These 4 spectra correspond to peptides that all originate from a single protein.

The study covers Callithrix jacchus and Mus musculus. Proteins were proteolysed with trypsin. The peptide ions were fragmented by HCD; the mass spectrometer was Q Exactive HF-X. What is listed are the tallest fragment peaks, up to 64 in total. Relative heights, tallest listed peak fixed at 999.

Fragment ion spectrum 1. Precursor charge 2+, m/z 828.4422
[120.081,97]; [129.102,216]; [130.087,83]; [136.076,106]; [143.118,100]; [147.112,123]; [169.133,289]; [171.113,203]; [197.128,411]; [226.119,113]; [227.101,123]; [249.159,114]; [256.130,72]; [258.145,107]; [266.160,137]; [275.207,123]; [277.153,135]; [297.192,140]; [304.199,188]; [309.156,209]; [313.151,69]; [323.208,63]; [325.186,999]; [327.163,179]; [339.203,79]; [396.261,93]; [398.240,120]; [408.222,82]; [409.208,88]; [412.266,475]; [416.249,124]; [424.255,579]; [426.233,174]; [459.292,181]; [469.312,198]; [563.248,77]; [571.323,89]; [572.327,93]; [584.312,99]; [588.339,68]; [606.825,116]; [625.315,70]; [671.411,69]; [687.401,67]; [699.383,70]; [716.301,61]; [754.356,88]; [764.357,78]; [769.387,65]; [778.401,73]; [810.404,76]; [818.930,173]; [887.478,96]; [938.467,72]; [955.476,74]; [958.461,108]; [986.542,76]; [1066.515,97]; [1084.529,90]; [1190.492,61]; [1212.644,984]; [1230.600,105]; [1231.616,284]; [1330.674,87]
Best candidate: GLSSVPEVAEVEPSKK
Confidence in the match: very likely, 90%
Fragment matches: 147.112 -> y(1), 275.207 -> y(2), 459.292 -> y(4), 588.339 -> y(5), 687.401 -> y(6), 887.478 -> y(8), 986.542 -> y(9), 1212.644 -> y(11), 606.825 -> y(11)++, 171.113 -> b(2), 258.145 -> b(3), 129.102 -> y(1)-H2O, 130.087 -> y(1)-NH3, 327.163 -> b(4)-H2O, 426.233 -> b(5)-H2O, 143.118 -> a(2), 625.315 -> internal-PEVAEV

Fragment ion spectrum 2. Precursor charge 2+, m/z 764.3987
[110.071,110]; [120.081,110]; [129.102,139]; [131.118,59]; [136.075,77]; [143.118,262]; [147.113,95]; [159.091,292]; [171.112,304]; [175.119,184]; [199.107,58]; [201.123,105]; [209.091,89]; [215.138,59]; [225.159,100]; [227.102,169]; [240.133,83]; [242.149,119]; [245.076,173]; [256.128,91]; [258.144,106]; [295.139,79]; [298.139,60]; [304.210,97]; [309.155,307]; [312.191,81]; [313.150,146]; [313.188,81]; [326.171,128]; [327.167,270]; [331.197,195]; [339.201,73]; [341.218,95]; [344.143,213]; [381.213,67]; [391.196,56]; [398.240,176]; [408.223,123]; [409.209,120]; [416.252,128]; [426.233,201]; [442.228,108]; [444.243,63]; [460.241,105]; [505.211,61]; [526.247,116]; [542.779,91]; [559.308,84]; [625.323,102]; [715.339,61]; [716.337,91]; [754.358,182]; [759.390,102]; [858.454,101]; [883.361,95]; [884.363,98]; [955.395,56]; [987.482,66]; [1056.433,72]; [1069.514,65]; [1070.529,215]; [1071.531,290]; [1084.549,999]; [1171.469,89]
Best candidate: GLSSVPEVAEVEPSK
Confidence in the match: near certain, 99%
Fragment matches: 147.113 -> y(1), 331.197 -> y(3), 460.241 -> y(4), 559.308 -> y(5), 759.390 -> y(7), 858.454 -> y(8), 1084.549 -> y(10), 542.779 -> y(10)++, 171.112 -> b(2), 258.144 -> b(3), 444.243 -> b(5), 129.102 -> y(1)-H2O, 313.188 -> y(3)-H2O, 442.228 -> y(4)-H2O, 240.133 -> b(3)-H2O, 327.167 -> b(4)-H2O, 426.233 -> b(5)-H2O, 143.118 -> a(2), 416.252 -> a(5), 326.171 -> internal-VPE, 526.247 -> internal-PEVAE

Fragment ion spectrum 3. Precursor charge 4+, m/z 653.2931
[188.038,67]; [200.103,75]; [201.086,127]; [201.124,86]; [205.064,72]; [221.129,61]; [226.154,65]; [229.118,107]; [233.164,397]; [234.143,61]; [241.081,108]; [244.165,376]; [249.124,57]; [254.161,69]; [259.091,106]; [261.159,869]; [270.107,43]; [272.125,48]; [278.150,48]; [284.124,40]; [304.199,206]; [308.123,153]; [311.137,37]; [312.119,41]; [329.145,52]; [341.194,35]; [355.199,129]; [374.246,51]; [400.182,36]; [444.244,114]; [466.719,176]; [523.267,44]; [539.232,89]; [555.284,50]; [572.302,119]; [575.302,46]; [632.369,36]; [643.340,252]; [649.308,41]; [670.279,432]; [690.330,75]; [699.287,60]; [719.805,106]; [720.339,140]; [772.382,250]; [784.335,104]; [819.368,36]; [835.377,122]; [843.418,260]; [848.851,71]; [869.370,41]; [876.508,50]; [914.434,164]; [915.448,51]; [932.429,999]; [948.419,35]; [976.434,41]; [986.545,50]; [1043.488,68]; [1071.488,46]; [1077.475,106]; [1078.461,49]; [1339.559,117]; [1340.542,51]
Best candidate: RPSPHDEEEFDVEEAAEAQAEPK
Confidence in the match: near certain, 99%
Fragment matches: 244.165 -> y(2), 444.244 -> y(4), 572.302 -> y(5), 643.340 -> y(6), 772.382 -> y(7), 843.418 -> y(8), 1043.488 -> y(10), 254.161 -> b(2), 341.194 -> b(3), 575.302 -> b(5), 690.330 -> b(6), 819.368 -> b(7), 948.419 -> b(8), 539.232 -> b(9)++, 1339.559 -> b(11), 670.279 -> b(11)++, 784.335 -> b(13)++, 848.851 -> b(14)++, 226.154 -> y(2)-H2O, 355.199 -> y(3)-H2O, 272.125 -> internal-EAA, 311.137 -> internal-EAQ-H2O, 329.145 -> internal-EAQ, 400.182 -> internal-AEAQ

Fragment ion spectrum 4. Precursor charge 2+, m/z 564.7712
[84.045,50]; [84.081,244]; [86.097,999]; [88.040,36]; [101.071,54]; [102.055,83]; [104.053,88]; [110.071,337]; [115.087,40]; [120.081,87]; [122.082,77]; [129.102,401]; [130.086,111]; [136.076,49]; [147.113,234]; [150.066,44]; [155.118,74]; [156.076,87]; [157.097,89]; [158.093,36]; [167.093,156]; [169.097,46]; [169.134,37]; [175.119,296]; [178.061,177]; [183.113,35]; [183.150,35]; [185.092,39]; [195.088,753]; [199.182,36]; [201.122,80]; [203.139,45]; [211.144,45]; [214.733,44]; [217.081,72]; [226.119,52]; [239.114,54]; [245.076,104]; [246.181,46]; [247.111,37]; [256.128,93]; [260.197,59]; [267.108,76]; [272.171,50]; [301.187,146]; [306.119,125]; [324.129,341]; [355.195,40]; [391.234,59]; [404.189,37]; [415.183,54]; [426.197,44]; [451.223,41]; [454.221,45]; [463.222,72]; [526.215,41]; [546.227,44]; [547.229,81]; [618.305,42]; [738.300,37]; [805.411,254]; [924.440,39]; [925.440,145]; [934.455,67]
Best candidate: GHEPTTDMLK
Confidence in the match: near certain, 99%
Fragment matches: 147.113 -> y(1), 260.197 -> y(2), 391.234 -> y(3), 805.411 -> y(7), 934.455 -> y(8), 195.088 -> b(2), 324.129 -> b(3), 738.300 -> b(7), 129.102 -> y(1)-H2O, 130.086 -> y(1)-NH3, 306.119 -> b(3)-H2O, 167.093 -> a(2), 217.081 -> internal-TD, 239.114 -> internal-HE-CO, 267.108 -> internal-HE, 415.183 -> internal-PTTD, 84.045 -> imm. E-H2O, 84.081 -> imm. K-NH3, 86.097 -> imm. L/I, 88.040 -> imm. D, 102.055 -> imm. E, 104.053 -> imm. M, 110.071 -> imm. H

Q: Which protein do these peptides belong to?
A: Microtubule-associated protein (MAP2, A0A2R8P7U8, Callithrix jacchus).